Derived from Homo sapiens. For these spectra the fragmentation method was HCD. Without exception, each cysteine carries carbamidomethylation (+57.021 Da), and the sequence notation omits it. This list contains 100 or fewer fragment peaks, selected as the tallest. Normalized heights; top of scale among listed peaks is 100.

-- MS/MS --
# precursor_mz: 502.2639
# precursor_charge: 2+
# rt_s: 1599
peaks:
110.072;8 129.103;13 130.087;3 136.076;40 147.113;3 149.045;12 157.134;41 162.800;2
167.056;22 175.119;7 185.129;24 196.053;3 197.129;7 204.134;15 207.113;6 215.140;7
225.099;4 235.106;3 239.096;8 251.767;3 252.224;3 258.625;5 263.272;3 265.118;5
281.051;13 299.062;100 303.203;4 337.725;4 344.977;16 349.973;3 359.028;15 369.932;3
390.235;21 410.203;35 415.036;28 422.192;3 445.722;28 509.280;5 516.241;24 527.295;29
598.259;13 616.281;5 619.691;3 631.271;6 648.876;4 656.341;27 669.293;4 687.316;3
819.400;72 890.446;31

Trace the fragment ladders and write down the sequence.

At charge 2+, a precursor m/z of 502.2639 gives a neutral mass of 1002.513 Da.

With water plus a proton (19.018) as the starting point, the y ladder from the C-terminus reads:
y1 147.113: +128.095 = K
y2 204.134: +57.021 = G
y3 303.203: +99.069 = V
y4 390.235: +87.032 = S
y5 527.295: +137.060 = H
y6 656.341: +129.046 = E
y7 819.400: +163.059 = Y
Gap between the last y ion and the whole peptide (MH+): 184.12 = a gap that fits A + L/I (order open)

That gives [gap 184.12]YEHSVGK; these steps do not settle the rest.

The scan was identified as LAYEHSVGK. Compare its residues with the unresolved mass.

The gap of 184.12 is LA, calculated 184.121.
Total: 1002.513 Da calculated, 1002.513 Da from the precursor.

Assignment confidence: near certain, 99%
Peak labels: 147.11 y1+; 204.13 y2+; 303.20 y3+; 390.24 y4+; 527.30 y5+; 656.34 y6+; 819.40 y7+; 410.20 y7++; 445.72 y8++; 185.13 b2+; 129.10 y1-H2O+; 130.09 y1-NH3+; 509.28 y5-H2O+; 157.13 a2+; 207.11 int AY-CO; 225.10 int HS; 235.11 int AY; 110.07 immonium H; 136.08 immonium Y